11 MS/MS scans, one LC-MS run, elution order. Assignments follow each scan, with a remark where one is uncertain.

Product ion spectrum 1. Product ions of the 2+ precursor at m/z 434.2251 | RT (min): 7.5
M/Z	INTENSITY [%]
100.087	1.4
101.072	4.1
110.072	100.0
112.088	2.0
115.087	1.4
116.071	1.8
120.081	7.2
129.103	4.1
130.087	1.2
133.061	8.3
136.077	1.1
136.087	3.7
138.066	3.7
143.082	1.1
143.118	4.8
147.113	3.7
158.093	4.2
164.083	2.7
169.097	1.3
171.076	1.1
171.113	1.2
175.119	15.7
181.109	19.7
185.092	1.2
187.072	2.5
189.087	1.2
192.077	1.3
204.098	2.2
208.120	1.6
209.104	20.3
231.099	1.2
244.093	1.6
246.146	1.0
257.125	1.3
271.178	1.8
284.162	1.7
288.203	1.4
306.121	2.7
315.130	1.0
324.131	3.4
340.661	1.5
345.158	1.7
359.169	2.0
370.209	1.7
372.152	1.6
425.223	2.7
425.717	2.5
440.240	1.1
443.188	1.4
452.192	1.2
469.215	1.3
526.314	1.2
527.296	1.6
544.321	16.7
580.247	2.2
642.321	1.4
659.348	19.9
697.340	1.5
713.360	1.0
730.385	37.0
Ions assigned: 175.119 y1 +R, 288.203 y2 +I, 544.321 y4 +QQ, 659.348 y5 +D, 730.385 y6 +A, 209.104 b2 +HA, 324.131 b3 +D, 452.192 b4 +Q, 580.247 b5 +Q, 158.093 y1-NH3, 271.178 y2-NH3, 526.314 y4-H2O, 527.296 y4-NH3, 642.321 y5-NH3, 713.360 y6-NH3, 306.121 b3-H2O, 181.109 a2, 425.223 p-H2O(2+), 425.717 p-NH3(2+), 187.072 int AD, 244.093 int DQ, 257.125 int QQ, 315.130 int ADQ, 370.209 int QQI, 372.152 int DQQ, 443.188 int ADQQ, 101.072 Q immonium, 110.072 H immonium, 112.088 R-NH3 immonium
ID: HADQQIR
ID confidence: very strong
Molecular formula: C35H58N14O12

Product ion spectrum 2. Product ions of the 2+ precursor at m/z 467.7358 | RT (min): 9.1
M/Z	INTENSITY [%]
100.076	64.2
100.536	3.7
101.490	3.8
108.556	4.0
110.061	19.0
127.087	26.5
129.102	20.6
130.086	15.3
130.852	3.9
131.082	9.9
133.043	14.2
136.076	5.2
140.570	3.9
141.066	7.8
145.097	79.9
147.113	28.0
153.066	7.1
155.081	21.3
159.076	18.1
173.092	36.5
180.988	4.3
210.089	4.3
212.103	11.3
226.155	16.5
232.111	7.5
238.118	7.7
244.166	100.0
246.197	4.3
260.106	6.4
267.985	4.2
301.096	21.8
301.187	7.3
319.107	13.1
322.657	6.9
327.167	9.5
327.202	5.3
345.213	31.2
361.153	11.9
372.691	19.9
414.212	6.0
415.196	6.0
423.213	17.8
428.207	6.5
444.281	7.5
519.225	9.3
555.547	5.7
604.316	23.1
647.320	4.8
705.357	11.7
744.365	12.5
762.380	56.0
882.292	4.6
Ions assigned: 147.113 y1 +K, 244.166 y2 +P, 345.213 y3 +T, 444.281 y4 +V, 604.316 y5 +C[Carbamidomethyl], 705.357 y6 +T, 762.380 y7 +G, 173.092 b2 +AT, 129.102 y1-H2O, 130.086 y1-NH3, 226.155 y2-H2O, 327.202 y3-H2O, 744.365 y7-H2O, 372.691 y7-H2O(2+), 423.213 y8-H2O(2+), 155.081 b2-H2O, 212.103 b3-H2O, 145.097 a2, 131.082 int TG-CO, 141.066 int TG-H2O, 159.076 int TG, 232.111 int C[Carbamidomethyl]V-CO, 260.106 int C[Carbamidomethyl]V, 301.096 int GTC[Carbamidomethyl]-H2O, 319.107 int GTC[Carbamidomethyl], 361.153 int TC[Carbamidomethyl]V, 133.043 C(cam) immonium
ID: ATGTC[Carbamidomethyl]VTPK
ID confidence: very strong
Molecular formula: C38H67N11O14S

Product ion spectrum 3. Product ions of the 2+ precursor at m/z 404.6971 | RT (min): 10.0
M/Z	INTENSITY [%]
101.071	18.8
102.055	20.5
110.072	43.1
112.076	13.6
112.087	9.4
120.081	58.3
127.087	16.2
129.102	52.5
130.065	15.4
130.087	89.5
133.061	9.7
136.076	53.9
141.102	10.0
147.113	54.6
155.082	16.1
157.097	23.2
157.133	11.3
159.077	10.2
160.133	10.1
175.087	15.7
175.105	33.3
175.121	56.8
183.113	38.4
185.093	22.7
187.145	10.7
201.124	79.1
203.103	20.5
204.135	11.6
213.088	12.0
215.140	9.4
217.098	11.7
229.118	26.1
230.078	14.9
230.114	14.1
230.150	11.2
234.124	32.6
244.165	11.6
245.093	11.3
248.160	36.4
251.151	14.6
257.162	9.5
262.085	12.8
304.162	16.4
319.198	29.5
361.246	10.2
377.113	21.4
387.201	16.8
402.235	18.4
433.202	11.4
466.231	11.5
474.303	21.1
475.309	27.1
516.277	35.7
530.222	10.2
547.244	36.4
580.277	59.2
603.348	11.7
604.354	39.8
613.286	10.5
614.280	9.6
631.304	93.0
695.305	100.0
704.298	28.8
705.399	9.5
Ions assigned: 147.113 y1 +K, 248.160 y2 +T, 466.231 y4 +AM[Oxidation], 580.277 y5 +N, 695.305 y6 +D, 229.118 b2 +LD, 129.102 y1-H2O, 130.087 y1-NH3, 230.150 y2-H2O, 402.235 y4-CH4SO, 516.277 y5-CH4SO, 631.304 y6-CH4SO, 201.124 a2
ID: LDNAM[Oxidation]TK
ID confidence: very strong
Molecular formula: C32H57N9O13S

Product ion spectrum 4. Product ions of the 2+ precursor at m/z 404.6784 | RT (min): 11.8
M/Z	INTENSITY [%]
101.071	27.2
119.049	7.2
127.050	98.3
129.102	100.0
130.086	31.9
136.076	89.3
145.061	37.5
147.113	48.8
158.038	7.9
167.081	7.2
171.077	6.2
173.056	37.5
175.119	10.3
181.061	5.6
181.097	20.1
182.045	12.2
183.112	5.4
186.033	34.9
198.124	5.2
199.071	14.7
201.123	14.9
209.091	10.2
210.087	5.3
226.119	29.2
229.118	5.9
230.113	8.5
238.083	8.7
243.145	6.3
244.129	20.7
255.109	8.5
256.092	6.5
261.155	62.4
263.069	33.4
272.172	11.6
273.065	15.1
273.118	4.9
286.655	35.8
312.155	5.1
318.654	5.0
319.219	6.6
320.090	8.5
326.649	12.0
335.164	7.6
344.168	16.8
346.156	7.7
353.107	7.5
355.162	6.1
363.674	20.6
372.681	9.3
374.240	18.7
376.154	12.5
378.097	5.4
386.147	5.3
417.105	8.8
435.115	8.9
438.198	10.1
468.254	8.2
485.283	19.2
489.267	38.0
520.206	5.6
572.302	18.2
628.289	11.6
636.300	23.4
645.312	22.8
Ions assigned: 147.113 y1 +K, 261.155 y2 +N, 374.240 y3 +I, 489.267 y4 +D, 636.300 y5 +M[Oxidation], 318.654 y5(2+), 173.056 b2 +GD, 320.090 b3 +M[Oxidation], 435.115 b4 +D, 129.102 y1-H2O, 130.086 y1-NH3, 243.145 y2-H2O, 244.129 y2-NH3, 572.302 y5-CH4SO, 286.655 y5-CH4SO(2+), 256.092 b3-CH4SO, 417.105 b4-H2O, 145.061 a2, 372.681 p-CH4SO(2+), 376.154 int M[Oxidation]DI, 378.097 int DM[Oxidation]D
ID: GDM[Oxidation]DINK
ID confidence: very strong
Molecular formula: C31H53N9O14S

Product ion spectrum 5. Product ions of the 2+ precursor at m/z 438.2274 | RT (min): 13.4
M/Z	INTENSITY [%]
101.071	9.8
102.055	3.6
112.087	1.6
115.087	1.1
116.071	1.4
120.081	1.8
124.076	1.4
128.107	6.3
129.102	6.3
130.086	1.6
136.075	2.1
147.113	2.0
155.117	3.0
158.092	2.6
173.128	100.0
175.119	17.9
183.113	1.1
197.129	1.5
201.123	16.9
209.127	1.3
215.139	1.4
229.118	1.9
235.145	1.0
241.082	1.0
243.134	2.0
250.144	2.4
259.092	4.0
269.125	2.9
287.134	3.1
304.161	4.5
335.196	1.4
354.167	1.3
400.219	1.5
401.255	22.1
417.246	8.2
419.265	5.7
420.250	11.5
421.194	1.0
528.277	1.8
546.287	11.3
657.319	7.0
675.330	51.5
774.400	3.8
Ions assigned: 175.119 y1 +R, 304.161 y2 +E, 417.246 y3 +I, 546.287 y4 +E, 675.330 y5 +E, 774.400 y6 +V, 201.123 b2 +TV, 158.092 y1-NH3, 287.134 y2-NH3, 400.219 y3-NH3, 528.277 y4-H2O, 657.319 y5-H2O, 183.113 b2-H2O, 173.128 a2, 215.139 int EI-CO, 229.118 int VE, 241.082 int EE-H2O, 243.134 int EI, 259.092 int EE, 102.055 E immonium, 112.087 R-NH3 immonium
ID: TVEEIER
ID confidence: weak
Competing matches: TVEELER (weak)
The sequence fits with Ile and with Leu.

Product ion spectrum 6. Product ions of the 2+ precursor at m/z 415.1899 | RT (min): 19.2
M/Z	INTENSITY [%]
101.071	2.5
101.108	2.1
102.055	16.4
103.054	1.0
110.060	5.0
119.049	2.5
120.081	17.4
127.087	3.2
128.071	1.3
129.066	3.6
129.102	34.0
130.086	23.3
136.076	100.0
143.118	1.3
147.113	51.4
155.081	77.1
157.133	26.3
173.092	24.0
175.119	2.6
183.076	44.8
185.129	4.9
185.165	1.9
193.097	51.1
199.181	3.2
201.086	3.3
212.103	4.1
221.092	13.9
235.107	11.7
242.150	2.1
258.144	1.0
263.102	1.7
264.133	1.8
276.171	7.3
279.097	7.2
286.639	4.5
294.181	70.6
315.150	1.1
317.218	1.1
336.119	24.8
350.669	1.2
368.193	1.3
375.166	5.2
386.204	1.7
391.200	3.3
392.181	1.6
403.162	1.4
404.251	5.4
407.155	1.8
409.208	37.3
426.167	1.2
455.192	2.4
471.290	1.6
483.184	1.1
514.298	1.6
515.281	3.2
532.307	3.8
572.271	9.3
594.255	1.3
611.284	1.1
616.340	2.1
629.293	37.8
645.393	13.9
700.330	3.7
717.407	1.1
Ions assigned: 147.113 y1 +K, 294.181 y2 +F, 409.208 y3 +D, 572.271 y4 +Y, 286.639 y4(2+), 629.293 y5 +G, 315.150 y5(2+), 700.330 y6 +A, 350.669 y6(2+), 201.086 b2 +EA, 129.102 y1-H2O, 130.086 y1-NH3, 276.171 y2-H2O, 391.200 y3-H2O, 392.181 y3-NH3, 611.284 y5-H2O, 183.076 b2-H2O, 403.162 b4-H2O, 102.055 a1, 173.092 a2, 101.071 int AG-CO, 129.066 int AG, 193.097 int GY-CO, 221.092 int GY, 235.107 int DF-CO, 263.102 int DF, 279.097 int YD, 336.119 int GYD, 407.155 int AGYD, 426.167 int YDF, 483.184 int GYDF, 101.108 K immonium, 120.081 F immonium, 136.076 Y immonium
ID: EAGYDFK
ID confidence: very strong
Molecular formula: C38H52N8O13

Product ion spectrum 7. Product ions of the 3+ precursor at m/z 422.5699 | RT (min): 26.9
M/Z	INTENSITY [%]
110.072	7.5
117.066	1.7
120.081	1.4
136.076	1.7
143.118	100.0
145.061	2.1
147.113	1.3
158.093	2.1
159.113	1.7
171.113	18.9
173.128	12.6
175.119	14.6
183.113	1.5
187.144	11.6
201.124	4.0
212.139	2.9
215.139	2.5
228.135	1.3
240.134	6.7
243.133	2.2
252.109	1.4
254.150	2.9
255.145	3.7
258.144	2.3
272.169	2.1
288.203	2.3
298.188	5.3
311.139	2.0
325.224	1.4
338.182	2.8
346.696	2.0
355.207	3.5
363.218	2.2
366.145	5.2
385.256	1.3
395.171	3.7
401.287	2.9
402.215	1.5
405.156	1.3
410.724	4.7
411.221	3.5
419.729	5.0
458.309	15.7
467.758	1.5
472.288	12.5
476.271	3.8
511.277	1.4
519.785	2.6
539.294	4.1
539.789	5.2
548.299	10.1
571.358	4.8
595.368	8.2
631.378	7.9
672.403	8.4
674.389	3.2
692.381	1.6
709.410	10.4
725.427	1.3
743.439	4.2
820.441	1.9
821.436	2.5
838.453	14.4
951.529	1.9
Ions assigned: 175.119 y1 +R, 288.203 y2 +I, 401.287 y3 +L, 458.309 y4 +G, 595.368 y5 +H, 298.188 y5(2+), 709.410 y6 +N, 355.207 y6(2+), 838.453 y7 +E, 419.729 y7(2+), 951.529 y8 +I, 476.271 y8(2+), 519.785 y9(2+) +S, 548.299 y10(2+) +G, 171.113 b2 +GI, 228.135 b3 +G, 158.093 y1-NH3, 692.381 y6-NH3, 346.696 y6-NH3(2+), 820.441 y7-H2O, 410.724 y7-H2O(2+), 411.221 y7-NH3(2+), 467.758 y8-NH3(2+), 511.277 y9-NH3(2+), 539.294 y10-H2O(2+), 539.789 y10-NH3(2+), 143.118 a2, 117.066 int GS-CO, 145.061 int GS, 173.128 int SI-CO, 183.113 int SI-H2O, 201.124 int SI, 215.139 int IE-CO, 240.134 int IGS-H2O, 243.133 int IE, 252.109 int NH, 258.144 int IGS, 110.072 H immonium
ID: GIGSIENHGLIR
ID confidence: very strong
Molecular formula: C54H92N18O17
Further peaks fit a co-eluting peptide: VATVSLPR [z=2] - 385.256 y3, 472.288 y4, 571.358 y5, 672.403 y6, 743.439 y7

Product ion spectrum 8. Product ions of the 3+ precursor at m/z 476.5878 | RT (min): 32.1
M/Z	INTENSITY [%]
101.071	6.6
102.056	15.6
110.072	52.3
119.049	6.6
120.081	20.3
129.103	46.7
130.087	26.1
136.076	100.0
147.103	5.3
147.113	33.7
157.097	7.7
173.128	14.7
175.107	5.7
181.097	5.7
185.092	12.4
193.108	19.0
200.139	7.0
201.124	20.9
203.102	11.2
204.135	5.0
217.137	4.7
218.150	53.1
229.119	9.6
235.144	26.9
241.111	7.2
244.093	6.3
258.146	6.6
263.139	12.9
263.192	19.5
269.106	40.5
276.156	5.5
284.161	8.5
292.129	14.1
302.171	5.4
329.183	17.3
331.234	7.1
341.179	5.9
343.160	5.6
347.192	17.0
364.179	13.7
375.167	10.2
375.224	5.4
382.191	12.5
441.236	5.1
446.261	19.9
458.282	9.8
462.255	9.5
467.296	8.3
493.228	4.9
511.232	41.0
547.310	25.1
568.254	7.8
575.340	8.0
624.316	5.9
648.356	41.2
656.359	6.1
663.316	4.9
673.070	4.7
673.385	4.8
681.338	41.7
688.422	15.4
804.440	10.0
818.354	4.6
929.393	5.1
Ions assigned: 147.113 y1 +K, 218.150 y2 +A, 347.192 y3 +E, 446.261 y4 +V, 547.310 y5 +T, 648.356 y6 +T, 804.440 y8 +GV, 269.106 b2 +HM, 382.191 b3 +L, 511.232 b4 +E, 624.316 b5 +L, 681.338 b6 +G, 129.103 y1-H2O, 130.087 y1-NH3, 200.139 y2-H2O, 201.124 y2-NH3, 329.183 y3-H2O, 364.179 b3-H2O, 241.111 a2, 157.097 int GV, 175.107 int TT-CO, 185.092 int TT-H2O, 203.102 int TT, 229.119 int VE, 258.146 int GVT, 284.161 int VTT-H2O, 302.171 int VTT, 102.056 E immonium, 110.072 H immonium
ID: HMLELGVTTVEAK
ID confidence: strong
Molecular formula: C62H106N16O20S

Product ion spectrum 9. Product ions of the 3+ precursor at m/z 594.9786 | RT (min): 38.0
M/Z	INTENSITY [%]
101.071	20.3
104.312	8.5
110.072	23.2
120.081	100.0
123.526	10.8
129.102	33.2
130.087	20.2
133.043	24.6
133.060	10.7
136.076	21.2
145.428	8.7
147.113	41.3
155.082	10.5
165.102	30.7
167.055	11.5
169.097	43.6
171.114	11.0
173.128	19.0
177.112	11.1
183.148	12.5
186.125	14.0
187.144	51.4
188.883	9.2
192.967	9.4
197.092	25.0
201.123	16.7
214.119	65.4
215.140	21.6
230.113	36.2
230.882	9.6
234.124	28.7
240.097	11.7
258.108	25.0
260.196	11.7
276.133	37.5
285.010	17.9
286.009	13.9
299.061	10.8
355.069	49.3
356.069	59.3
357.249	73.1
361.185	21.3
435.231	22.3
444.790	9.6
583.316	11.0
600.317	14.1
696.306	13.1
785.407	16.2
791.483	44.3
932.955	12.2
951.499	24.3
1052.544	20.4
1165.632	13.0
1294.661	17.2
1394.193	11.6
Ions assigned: 147.113 y1 +K, 260.196 y2 +I, 357.249 y3 +P, 791.483 y7, 951.499 y8 +C[Carbamidomethyl], 1052.544 y9 +T, 1165.632 y10 +L, 583.316 y10(2+), 1294.661 y11 +E, 785.407 y13(2+) +FQ, 214.119 b2 +VN, 361.185 b3 +F, 129.102 y1-H2O, 130.087 y1-NH3, 197.092 b2-NH3, 186.125 a2, 187.144 int LT-CO, 215.140 int LT, 230.113 int QE-CO, 240.097 int QE-H2O, 258.108 int QE, 276.133 int FQ, 435.231 int PTHV, 101.071 Q immonium, 110.072 H immonium, 120.081 F immonium, 133.043 C(cam) immonium
ID: VNFQELTC[Carbamidomethyl]PTHVPIK
ID confidence: very strong
Molecular formula: C80H127N21O23S

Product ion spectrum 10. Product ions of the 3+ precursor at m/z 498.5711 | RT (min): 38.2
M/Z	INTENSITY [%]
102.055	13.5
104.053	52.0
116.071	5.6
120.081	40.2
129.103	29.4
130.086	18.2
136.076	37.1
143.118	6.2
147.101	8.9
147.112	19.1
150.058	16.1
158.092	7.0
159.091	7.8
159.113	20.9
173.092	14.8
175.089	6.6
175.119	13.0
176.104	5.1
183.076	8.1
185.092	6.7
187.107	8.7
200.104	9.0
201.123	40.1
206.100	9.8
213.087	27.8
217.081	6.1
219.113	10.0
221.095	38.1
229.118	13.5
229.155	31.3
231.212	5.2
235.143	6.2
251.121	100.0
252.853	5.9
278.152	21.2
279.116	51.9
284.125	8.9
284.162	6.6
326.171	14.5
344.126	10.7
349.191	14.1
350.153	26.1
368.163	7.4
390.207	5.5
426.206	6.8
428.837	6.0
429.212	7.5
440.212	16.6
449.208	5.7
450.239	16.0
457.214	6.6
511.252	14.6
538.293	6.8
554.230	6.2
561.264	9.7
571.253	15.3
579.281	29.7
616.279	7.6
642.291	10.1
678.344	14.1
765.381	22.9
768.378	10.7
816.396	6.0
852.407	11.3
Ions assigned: 147.112 y1 +K, 278.152 y2 +M, 349.191 y3 +A, 450.239 y4 +T, 579.281 y5 +E, 678.344 y6 +V, 765.381 y7 +S, 852.407 y8 +S, 344.126 b3 +MPD, 457.214 b4 +L, 571.253 b5 +N, 642.291 b6 +A, 129.103 y1-H2O, 130.086 y1-NH3, 561.264 y5-H2O, 554.230 b5-NH3, 326.171 int PDL, 440.212 int PDLN, 511.252 int PDLNA, 102.055 E immonium, 104.053 M immonium
ID: MPDLNASSVETAMK
ID confidence: very strong
Molecular formula: C61H104N16O23S2

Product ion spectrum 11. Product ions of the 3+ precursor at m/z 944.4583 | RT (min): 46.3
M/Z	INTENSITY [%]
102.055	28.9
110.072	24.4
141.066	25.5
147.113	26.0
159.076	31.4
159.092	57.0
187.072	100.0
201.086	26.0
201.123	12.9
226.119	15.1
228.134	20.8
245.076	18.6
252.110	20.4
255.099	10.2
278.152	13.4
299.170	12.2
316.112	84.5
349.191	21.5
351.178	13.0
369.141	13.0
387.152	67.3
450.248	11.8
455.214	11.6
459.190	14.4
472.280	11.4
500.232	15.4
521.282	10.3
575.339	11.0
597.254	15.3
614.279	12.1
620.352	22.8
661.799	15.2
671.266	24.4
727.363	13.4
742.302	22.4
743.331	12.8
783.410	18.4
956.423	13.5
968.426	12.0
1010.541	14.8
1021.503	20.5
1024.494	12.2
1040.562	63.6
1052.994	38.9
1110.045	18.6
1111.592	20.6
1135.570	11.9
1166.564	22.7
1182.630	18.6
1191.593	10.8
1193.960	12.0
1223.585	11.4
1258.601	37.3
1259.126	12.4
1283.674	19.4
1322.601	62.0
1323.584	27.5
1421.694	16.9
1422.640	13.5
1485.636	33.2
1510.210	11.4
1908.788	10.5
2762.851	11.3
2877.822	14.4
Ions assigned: 147.113 y1 +K, 278.152 y2 +M, 349.191 y3 +A, 968.426 y8, 1322.601 y11 +PQE, 661.799 y11(2+), 1485.636 y12 +Y, 743.331 y12(2+), 1024.494 y17(2+), 1052.994 y18(2+) +G, 1166.564 y20(2+) +NI, 187.072 b2 +AD, 316.112 b3 +E, 387.152 b4 +A, 500.232 b5 +L, 614.279 b6 +N, 727.363 b7 +I, 1258.601 y11-CH4SO, 369.141 b4-H2O, 597.254 b6-NH3, 159.076 a2, 201.086 int EA, 226.119 int PQ, 228.134 int LN, 245.076 int DE, 252.110 int NH, 299.170 int ALN, 351.178 int VNH, 450.248 int VNHV, 102.055 E immonium, 110.072 H immonium
ID: ADEALNIGLVNHVYPQETLM[Oxidation]EEAMK
ID confidence: very strong
Molecular formula: C122H195N31O42S2

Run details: The protease used was trypsin. Fragmentation was carried out by HCD, with Q Exactive HF as the instrument.